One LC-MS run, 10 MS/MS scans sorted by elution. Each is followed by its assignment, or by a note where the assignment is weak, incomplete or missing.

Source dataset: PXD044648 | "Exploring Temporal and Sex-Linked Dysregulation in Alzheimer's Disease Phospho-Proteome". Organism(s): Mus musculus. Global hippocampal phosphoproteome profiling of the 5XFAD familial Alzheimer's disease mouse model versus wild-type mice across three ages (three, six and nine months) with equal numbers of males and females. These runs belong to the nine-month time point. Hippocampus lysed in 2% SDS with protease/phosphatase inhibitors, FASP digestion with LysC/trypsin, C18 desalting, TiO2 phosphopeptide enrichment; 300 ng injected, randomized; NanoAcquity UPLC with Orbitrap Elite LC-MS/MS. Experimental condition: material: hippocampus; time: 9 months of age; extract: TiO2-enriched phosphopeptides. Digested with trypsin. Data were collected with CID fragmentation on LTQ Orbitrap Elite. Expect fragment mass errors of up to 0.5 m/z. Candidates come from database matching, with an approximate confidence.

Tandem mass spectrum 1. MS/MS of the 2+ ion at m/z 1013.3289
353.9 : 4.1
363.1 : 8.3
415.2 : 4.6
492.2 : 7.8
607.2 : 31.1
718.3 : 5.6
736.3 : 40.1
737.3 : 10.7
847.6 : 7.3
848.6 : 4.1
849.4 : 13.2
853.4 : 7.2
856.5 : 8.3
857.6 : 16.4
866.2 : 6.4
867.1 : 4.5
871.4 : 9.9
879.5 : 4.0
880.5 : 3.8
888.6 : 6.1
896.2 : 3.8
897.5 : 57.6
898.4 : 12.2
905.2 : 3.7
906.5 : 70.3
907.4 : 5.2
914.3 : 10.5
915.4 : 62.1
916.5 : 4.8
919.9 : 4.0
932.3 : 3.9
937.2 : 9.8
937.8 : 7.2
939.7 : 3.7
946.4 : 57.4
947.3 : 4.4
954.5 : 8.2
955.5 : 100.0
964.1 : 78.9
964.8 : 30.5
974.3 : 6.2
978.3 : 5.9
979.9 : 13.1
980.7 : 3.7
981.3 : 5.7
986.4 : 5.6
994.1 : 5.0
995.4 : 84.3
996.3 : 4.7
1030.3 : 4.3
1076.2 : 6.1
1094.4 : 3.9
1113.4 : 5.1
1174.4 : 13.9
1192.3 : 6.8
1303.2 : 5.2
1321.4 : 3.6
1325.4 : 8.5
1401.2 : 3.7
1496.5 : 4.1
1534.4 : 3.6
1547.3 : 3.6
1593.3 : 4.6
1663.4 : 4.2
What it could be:
1) ESS(+79.97)ES(+79.97)TNTT(+79.97)IEDEDTK (35%)
2) ESS(+79.97)EST(+79.97)NTT(+79.97)IEDEDTK (20%)
3) ESSES(+79.97)T(+79.97)NTT(+79.97)IEDEDTK (20%)
4) ESSES(+79.97)TNT(+79.97)T(+79.97)IEDEDTK (5%)
Fragment annotation, assuming the first: 363.1 [y3]; 415.2 [b4-98]; 492.2 [y4]; 607.2 [y5]; 718.3 [y6-18]; 736.3 [y6]; 737.3 [y6 13C]; 849.4 [y7]; 856.5 [y14-98^2]; 905.2 [y14^2]; 932.3 [y8-98]; 964.1 [parent-98^2]; 978.3 [b8-18]; 1030.3 [y8]; 1113.4 [y9-18]; 1192.3 [b10-98]; 1321.4 [b11-98]; 1496.5 [y12-17]; 1534.4 [b12]; 1663.4 [b13]

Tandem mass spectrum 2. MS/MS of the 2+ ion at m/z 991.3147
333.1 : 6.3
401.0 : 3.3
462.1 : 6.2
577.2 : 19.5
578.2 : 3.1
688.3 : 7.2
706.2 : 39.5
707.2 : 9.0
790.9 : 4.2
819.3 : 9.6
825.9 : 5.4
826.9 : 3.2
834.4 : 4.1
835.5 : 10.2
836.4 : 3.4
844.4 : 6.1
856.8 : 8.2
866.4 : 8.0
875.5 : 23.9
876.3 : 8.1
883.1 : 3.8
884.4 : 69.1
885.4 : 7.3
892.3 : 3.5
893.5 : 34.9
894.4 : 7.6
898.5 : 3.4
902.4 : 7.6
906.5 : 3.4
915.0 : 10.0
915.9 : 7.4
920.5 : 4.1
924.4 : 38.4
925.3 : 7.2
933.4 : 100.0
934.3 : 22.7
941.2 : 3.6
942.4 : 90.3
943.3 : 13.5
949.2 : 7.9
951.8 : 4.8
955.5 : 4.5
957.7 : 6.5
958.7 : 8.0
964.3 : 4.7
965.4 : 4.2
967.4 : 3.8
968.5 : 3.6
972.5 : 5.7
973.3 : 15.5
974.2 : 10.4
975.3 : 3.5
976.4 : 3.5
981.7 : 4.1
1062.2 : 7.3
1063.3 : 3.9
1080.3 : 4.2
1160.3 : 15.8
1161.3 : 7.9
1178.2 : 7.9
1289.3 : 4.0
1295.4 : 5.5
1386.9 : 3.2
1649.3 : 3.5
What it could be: no peptide assigned

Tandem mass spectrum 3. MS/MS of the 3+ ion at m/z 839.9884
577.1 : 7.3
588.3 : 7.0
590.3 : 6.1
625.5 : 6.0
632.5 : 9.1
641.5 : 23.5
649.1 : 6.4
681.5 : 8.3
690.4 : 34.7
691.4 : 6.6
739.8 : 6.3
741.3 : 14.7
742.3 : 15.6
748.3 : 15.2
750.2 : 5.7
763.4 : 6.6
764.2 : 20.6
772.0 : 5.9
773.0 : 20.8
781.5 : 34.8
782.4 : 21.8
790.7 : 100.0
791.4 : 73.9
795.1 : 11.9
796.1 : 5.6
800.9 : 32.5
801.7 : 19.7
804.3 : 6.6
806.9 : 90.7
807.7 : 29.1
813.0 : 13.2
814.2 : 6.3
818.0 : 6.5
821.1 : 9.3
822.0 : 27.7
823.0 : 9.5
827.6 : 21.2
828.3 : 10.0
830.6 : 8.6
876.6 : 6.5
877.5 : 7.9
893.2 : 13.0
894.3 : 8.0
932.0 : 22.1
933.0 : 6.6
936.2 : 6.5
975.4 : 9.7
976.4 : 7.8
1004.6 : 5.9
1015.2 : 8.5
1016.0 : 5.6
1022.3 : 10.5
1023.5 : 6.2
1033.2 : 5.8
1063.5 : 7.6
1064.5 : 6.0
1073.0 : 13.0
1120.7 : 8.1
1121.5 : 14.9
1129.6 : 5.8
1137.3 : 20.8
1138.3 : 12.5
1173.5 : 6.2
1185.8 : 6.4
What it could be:
1) NGSLDS(+79.97)PGKQDAEDEEDEEDEK isolated at M+2 (85%)
2) NGS(+79.97)LDSPGKQDAEDEEDEEDEK isolated at M+2 (15%)
Modifications: phosphorylation on S6
Order not shown by the fragments: N1-S3, P7-K9, Q10-D11, A12-E13, D20-K22
Fragment annotation, assuming the first: 590.3 [b11^2]; 641.5 [b13-98^2]; 649.1 [y5]; 690.4 [b13^2]; 763.4 [b15-98^2]; 764.2 [y6]; 790.7 [y13^2]; 806.9 [parent-98^3]; 893.2 [y7]; 894.3 [y7 13C]; 932.0 [y16^2]; 936.2 [b9]; 1015.2 [y17^2]; 1022.3 [y8]; 1023.5 [y8 13C]; 1063.5 [b19^2]; 1073.0 [y18^2]; 1129.6 [y19^2]; 1137.3 [y9]; 1138.3 [y9 13C]

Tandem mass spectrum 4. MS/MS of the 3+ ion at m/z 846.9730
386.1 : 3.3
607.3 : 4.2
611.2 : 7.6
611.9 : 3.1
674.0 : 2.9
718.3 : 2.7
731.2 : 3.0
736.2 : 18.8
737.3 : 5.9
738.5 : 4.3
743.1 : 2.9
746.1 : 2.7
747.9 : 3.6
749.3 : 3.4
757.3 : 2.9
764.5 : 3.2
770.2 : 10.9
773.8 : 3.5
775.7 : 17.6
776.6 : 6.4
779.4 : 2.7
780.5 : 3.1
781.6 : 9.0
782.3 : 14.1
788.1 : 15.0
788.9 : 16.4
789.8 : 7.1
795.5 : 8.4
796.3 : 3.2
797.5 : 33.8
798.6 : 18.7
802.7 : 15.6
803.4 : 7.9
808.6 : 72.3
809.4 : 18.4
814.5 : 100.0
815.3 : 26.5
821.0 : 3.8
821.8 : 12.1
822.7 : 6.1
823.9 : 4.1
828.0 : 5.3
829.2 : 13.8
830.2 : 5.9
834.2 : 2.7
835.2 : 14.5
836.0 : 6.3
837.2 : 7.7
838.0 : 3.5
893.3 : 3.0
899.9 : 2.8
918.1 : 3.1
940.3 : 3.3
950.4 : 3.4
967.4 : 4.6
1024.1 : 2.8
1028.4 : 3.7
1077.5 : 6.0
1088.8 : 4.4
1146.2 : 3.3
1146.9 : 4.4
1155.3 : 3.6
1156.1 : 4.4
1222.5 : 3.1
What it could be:
1) NDGVKES(+79.97)SES(+79.97)TNT(+79.97)TIEDEDTK (20%)
2) NDGVKES(+79.97)SES(+79.97)T(+79.97)NTTIEDEDTK (15%)
3) NDGVKESS(+79.97)ES(+79.97)TNT(+79.97)TIEDEDTK (15%)
4) NDGVKESS(+79.97)ES(+79.97)T(+79.97)NTTIEDEDTK (10%)
Fragment annotation, assuming the first: 386.1 [b4]; 607.3 [y5]; 674.0 [y11^2]; 718.3 [y6-18]; 736.2 [y6]; 737.3 [y6 13C]; 757.3 [y12^2]; 782.3 [a7]; 795.5 [b13^2]; 814.5 [parent-98^3]; 821.8 [y13^2]; 899.9 [y15-98^2]; 918.1 [b16-98^2]; 950.4 [y8]; 1028.4 [y17-98^2]; 1077.5 [y17^2]

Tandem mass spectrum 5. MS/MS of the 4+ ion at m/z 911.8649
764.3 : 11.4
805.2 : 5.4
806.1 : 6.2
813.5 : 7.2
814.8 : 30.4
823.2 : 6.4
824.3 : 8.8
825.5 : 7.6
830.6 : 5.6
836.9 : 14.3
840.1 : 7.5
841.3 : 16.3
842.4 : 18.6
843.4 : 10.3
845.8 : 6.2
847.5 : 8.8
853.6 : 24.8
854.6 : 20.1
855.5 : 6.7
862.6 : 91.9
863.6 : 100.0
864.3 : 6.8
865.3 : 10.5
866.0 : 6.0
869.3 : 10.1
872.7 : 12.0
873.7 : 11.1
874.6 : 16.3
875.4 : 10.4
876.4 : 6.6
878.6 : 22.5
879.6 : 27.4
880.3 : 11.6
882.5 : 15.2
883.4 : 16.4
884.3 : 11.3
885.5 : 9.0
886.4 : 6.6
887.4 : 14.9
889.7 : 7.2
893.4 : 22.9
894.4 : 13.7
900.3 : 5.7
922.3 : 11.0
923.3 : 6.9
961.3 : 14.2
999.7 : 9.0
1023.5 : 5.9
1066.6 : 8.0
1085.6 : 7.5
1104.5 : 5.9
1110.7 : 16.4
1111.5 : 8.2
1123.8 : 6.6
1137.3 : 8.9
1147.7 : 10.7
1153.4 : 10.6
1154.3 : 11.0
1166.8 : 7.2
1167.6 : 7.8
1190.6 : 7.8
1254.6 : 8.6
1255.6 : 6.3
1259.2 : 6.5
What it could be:
1) DAEDQEAQLKN(+0.98)GSLDS(+79.97)PGKQDAEDEEDEEDEK (70%)
2) DAEDQEAQLKNGSLDS(+79.97)PGKQDAEDEEDEEDEK isolated at M+1 (5%)
Fragment annotation, assuming the first: 764.3 [y6]; 887.4 [b8]; 893.4 [y7]; 894.4 [y7 13C]; 1137.3 [y9]; 1254.6 [b23^2]; 1259.2 [y22^2]

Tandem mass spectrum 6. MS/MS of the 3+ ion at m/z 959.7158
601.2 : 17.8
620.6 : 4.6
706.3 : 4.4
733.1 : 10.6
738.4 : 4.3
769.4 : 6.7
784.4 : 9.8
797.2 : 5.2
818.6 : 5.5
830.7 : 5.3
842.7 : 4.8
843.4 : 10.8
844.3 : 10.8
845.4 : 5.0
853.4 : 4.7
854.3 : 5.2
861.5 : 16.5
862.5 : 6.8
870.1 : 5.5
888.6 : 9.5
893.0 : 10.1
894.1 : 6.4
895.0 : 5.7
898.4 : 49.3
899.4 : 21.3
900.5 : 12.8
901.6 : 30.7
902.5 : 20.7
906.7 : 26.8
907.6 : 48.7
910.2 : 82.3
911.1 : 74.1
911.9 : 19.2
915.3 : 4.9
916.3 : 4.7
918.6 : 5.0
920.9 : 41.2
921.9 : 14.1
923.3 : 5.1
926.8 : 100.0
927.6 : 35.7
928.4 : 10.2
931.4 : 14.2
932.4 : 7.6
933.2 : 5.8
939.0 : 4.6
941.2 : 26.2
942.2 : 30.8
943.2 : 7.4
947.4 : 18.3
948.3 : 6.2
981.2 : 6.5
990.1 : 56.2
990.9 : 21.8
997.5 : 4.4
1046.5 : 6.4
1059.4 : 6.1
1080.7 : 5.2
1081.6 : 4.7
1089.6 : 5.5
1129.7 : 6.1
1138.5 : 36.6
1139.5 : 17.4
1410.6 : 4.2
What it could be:
1) EAAEAEPAEPSS(+79.97)PAAEAEGASASSTSS(+79.97)PK isolated at M+1 (40%)
2) EAAEAEPAEPS(+79.97)SPAAEAEGASASSTSS(+79.97)PK isolated at M+1 (15%)
3) EAAEAEPAEPSS(+79.97)PAAEAEGASASSTS(+79.97)SPK isolated at M+1 (10%)
Fragment annotation, assuming the first: 601.2 [b6]; 769.4 [b8]; 844.3 [y8]; 845.4 [y8 13C]; 898.4 [b9]; 899.4 [b9 13C]; 926.8 [parent-98^3]; 931.4 [y9]; 932.4 [y9 13C]; 941.2 [y19^2 or y20-98^2]; 990.1 [y20^2]; 1059.4 [y11]; 1089.6 [y23-98^2]; 1138.5 [y23^2]

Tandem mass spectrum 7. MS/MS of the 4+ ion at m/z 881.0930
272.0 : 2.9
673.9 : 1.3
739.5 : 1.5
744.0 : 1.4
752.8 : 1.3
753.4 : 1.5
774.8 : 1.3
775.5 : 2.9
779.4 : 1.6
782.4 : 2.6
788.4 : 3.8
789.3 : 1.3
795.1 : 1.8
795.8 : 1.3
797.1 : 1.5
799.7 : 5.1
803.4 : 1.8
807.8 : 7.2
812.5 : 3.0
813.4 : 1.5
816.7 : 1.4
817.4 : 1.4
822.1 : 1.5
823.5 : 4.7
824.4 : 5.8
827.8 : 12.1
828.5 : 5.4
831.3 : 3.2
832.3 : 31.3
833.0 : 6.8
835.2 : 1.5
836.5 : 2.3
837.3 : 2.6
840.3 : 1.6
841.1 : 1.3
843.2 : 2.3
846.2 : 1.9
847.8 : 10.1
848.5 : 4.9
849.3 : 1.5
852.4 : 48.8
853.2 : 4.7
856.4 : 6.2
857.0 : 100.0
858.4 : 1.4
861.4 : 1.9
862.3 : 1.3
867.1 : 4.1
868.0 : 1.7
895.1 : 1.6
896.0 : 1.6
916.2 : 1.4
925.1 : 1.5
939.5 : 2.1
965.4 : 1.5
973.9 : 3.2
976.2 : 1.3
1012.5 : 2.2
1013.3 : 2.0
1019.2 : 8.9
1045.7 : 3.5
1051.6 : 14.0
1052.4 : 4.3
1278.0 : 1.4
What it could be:
1) LDHELS(+79.97)LDRESEAGTGSS(+79.97)EHEDGEREGS(+79.97)PR (25%)
2) LDHELS(+79.97)LDRESEAGTGS(+79.97)SEHEDGEREGS(+79.97)PR (20%)
3) LDHELSLDRES(+79.97)EAGTGSS(+79.97)EHEDGEREGS(+79.97)PR (10%)
4) LDHELSLDRES(+79.97)EAGTGS(+79.97)SEHEDGEREGS(+79.97)PR (5%)
Fragment annotation, assuming the first: 272.0 [y2]; 775.5 [b6]; 812.5 [y7-98]; 813.4 [y7-98 13C]; 852.4 [b22^3]; 857.0 [parent-98^4]; 1051.6 [b28-98^3]

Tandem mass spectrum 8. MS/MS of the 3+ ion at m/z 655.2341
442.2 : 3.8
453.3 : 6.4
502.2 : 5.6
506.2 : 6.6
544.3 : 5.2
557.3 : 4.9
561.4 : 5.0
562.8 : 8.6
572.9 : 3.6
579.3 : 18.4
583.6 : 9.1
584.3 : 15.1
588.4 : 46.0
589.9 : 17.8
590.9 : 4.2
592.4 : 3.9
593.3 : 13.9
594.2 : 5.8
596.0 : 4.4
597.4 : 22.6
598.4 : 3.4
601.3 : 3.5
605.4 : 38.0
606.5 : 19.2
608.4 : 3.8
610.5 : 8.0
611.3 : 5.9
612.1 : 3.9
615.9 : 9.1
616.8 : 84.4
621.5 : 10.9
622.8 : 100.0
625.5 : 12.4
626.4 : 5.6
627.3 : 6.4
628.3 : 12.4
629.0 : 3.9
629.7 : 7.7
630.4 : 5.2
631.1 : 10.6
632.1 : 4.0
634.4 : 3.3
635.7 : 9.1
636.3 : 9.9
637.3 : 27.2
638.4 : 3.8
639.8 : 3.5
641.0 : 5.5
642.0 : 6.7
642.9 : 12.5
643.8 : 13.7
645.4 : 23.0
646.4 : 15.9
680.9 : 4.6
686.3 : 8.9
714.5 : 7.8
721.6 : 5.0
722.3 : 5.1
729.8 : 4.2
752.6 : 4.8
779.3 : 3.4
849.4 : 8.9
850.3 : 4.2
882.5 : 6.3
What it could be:
1) THS(+79.97)TSSS(+79.97)IGS(+79.97)GESPFSR (15%)
2) THS(+79.97)TSS(+79.97)SIGS(+79.97)GESPFSR (10%)
3) T(+79.97)HSTSS(+79.97)SIGS(+79.97)GESPFSR (10%)
4) T(+79.97)HSTSSS(+79.97)IGS(+79.97)GESPFSR (10%)
Fragment annotation, assuming the first: 506.2 [y4]; 544.3 [b10-98^2]; 572.9 [b11-98^2]; 584.3 [b10-18^2]; 593.3 [y5 or b10^2]; 622.8 [parent-98^3]; 722.3 [y6]; 779.3 [y7]

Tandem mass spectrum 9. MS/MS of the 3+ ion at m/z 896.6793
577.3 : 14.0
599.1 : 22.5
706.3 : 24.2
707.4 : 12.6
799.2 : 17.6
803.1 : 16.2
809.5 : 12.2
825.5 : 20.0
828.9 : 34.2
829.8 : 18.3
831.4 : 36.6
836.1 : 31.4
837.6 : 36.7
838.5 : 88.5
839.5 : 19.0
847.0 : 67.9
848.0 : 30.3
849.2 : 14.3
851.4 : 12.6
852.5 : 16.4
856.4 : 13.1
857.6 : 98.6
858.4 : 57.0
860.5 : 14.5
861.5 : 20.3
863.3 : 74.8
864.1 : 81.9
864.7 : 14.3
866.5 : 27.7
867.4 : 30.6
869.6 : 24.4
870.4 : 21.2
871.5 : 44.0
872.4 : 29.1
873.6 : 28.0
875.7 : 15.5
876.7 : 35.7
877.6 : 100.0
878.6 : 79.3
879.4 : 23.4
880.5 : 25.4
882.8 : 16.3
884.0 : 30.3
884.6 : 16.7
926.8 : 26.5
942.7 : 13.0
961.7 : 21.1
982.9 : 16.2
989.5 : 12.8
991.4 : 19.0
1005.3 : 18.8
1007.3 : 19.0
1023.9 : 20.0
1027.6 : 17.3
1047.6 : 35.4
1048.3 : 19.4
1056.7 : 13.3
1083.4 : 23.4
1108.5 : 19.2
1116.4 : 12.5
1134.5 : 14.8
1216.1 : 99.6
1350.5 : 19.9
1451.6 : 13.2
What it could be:
1) GSLPPAALES(+79.97)SDS(+79.97)TNT(+79.97)TIEDEDAK (10%)
2) GSLPPAALESSDS(+79.97)TNT(+79.97)T(+79.97)IEDEDAK (10%)
3) GSLPPAALESSDS(+79.97)T(+79.97)NT(+79.97)TIEDEDAK (5%)
4) GSLPPAALESS(+79.97)DS(+79.97)TNT(+79.97)TIEDEDAK (5%)
Fragment annotation, assuming the first: 577.3 [y5]; 706.3 [y6]; 864.1 [parent-98^3]; 991.4 [y16^2]; 1047.6 [b19-18^2 or y17^2]; 1056.7 [b19^2]; 1083.4 [y18^2 or y9-18]; 1216.1 [y21^2]

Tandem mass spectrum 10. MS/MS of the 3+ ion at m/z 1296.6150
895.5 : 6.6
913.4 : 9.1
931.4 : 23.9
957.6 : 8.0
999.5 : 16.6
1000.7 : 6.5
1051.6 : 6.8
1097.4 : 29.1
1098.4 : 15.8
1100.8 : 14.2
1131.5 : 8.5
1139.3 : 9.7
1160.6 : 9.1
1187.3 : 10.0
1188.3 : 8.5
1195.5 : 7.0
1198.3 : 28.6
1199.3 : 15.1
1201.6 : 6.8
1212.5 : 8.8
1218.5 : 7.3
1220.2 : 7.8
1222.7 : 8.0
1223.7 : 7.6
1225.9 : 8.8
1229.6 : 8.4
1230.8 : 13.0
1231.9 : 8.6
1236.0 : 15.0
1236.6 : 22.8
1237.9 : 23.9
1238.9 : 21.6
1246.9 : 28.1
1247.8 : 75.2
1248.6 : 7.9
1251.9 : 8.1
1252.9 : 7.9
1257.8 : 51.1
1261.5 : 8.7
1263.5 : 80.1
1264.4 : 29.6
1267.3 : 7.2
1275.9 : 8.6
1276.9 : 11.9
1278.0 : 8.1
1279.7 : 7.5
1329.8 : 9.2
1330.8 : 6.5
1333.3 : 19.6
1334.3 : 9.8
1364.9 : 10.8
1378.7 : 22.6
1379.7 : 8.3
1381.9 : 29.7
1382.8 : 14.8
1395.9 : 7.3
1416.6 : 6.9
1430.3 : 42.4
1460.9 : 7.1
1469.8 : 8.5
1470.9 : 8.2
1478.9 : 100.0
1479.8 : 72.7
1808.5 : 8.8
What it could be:
1) ALDEVTSSQPPPPPPPPPPTQEAQETTPS(+79.97)LDEELSK isolated at M+1 (55%)
2) ALDEVTSSQPPPPPPPPPPTQEAQETTPSLDEELS(+79.97)K isolated at M+1 (30%)
Fragment annotation, assuming the first: 913.4 [b9-18]; 931.4 [b9]; 999.5 [y9-98]; 1097.4 [y9]; 1098.4 [y9 13C]; 1139.3 [y20^2]; 1187.3 [y21^2 or y22-98^2]; 1198.3 [y10]; 1199.3 [y10 13C]; 1201.6 [y11-98]; 1222.7 [b12]; 1223.7 [b12 13C]; 1236.0 [y22^2]; 1263.5 [parent-98^3]; 1333.3 [y24^2]; 1381.9 [y25^2]; 1395.9 [b27^2]; 1416.6 [b14]; 1430.3 [y26^2]; 1478.9 [y27^2 or b29-98^2]